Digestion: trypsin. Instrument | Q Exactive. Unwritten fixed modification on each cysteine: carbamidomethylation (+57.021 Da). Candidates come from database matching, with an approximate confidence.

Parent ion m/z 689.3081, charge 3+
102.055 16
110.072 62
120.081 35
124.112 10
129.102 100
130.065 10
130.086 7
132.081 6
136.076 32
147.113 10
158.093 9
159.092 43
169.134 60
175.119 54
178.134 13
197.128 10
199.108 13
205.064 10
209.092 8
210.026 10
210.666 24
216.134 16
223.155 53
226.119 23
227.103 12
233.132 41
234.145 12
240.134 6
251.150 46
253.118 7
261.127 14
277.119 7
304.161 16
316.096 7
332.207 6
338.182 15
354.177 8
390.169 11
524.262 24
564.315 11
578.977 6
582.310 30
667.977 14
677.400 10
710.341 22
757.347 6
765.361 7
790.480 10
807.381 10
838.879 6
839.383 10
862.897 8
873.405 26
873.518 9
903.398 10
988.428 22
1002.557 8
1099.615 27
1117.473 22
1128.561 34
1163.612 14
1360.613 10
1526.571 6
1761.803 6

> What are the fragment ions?
  102.06 immonium E
  136.08 immonium Y
  158.09 y1-NH3
  159.09 immonium W
  175.12 y1
  197.13 b2-CH4SO
  233.13 a2
  261.13 b2
  338.18 y2
  390.17 b3
  524.26 y3
  667.98 precursor-CH4SO+++
  710.34 y4
  765.36 y11++
  838.88 y12++
  839.38 y12++ M+1
  873.41 y5
  903.40 y13++
  988.43 y6
  1117.47 y7

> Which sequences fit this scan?
M[+15.9949]LEM[+15.9949]GLNKEDYWWYR (secure)

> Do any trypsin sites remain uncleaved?
n = 1; after K8.